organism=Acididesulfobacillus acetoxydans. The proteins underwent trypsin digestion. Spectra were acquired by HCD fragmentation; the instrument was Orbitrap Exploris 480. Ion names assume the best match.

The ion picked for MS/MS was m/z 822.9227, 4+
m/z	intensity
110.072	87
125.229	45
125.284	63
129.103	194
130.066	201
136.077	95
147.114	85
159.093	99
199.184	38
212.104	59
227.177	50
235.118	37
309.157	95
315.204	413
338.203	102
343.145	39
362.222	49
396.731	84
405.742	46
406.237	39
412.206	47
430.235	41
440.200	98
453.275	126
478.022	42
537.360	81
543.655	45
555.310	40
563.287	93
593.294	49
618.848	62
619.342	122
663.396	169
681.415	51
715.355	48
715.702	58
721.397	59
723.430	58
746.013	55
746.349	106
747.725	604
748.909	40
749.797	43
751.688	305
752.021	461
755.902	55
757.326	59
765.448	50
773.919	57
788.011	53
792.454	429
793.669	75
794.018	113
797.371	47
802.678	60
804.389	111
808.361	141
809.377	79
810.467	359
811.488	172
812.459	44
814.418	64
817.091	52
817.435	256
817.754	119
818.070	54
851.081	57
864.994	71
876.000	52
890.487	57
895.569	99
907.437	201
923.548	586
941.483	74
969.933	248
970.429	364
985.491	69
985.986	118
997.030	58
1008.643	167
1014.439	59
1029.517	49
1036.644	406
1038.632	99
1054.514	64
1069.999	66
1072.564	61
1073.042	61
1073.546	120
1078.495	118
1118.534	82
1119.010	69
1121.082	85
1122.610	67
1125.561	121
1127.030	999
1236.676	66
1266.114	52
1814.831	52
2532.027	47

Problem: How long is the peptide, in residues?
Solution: 29 amino acid residues.

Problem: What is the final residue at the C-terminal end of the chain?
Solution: The residue is lysine (K).

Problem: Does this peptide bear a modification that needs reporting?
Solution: Negative.

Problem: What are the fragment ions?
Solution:
y20(2+): 1127.03
b8: 923.55
y20(3+) 13C: 752.02
b7-H2O: 792.45
y3: 315.20
b9: 1036.64
b7: 810.47
y20(3+): 751.69
y16(2+): 907.44
y1-H2O: 129.10
a9: 1008.64
b8-H2O(2+): 453.28
y10: 1125.56
b19-H2O(2+): 1073.55
y19(2+): 1078.50
Imm-W: 159.09
internal PPNM: 440.20
Imm-Y: 136.08
internal PPN: 309.16
y10(2+): 563.29
y1: 147.11
b7-H2O(2+): 396.73
y20-NH3(2+): 1118.53
b5: 537.36
y8: 941.48
y19-NH3(2+): 1070.00
internal PN: 212.10
y6: 721.40
b6: 723.43
internal IL: 227.18
b6(2+): 362.22
y5: 593.29
b7(2+): 405.74
y4: 430.24
internal PNM: 343.15
internal IL-CO: 199.18

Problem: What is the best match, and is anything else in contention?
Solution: RIVPAWSILPPNMPGYQENPSGYKYDPAK (99%)

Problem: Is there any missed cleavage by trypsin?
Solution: The count is 2, after R1 and K24.

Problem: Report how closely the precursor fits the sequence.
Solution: Referenced to the computed m/z of 822.9182, the error is +5.5 ppm.